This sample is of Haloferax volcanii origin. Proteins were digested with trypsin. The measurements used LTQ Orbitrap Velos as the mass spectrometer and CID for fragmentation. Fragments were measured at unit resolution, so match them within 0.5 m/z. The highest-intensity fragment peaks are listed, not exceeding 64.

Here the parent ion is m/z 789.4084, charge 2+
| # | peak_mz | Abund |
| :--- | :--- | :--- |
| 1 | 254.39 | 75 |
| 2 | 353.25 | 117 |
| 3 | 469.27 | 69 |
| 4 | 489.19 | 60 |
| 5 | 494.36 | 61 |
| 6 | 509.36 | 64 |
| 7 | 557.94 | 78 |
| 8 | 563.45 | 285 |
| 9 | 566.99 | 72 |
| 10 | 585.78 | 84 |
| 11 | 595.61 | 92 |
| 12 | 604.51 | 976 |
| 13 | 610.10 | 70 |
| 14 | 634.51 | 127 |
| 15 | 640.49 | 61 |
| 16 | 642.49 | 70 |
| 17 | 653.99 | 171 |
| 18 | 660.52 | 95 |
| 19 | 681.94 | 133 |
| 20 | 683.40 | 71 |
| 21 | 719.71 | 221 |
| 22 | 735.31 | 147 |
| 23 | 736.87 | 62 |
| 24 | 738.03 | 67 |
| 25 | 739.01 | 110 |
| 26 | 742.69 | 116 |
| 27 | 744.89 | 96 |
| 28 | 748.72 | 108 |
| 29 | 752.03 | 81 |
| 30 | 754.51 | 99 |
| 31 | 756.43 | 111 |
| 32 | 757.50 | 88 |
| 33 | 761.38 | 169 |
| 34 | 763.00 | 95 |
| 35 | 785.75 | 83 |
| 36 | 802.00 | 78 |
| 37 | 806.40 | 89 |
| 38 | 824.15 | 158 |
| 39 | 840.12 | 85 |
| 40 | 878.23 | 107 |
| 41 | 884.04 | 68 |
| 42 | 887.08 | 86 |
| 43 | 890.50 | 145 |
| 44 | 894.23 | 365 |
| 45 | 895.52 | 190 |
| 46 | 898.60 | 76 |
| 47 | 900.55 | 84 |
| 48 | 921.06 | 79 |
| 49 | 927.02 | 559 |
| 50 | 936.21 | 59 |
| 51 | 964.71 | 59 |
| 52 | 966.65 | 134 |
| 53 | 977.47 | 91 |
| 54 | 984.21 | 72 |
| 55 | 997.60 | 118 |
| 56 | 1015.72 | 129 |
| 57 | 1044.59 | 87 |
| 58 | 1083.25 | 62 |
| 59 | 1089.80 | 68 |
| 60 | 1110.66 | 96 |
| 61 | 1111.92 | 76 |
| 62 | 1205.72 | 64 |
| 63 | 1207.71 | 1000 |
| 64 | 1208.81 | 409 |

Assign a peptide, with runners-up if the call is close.
VATVPGSAFNAPGYAR
ID confidence: 99%

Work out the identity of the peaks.
b3-H2O: 254.39
y5: 563.45
y12(2+): 604.51
y6: 634.51
y13(2+): 653.99
b8: 683.40
y8: 895.52
y9: 966.65
b11-H2O: 997.60
b11: 1015.72
y11: 1110.66
y12: 1207.71
y12+i: 1208.81

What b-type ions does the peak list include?
b8 and b11.

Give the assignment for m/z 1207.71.
m/z 1207.71 is y12: the last 12 residues (PGSAFNAPGYAR), charge 1+.

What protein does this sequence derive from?
Aminotransferase (JK351_10345, A0A8T5C094), residues 346 to 361; it is shared, with other genes numbering 1.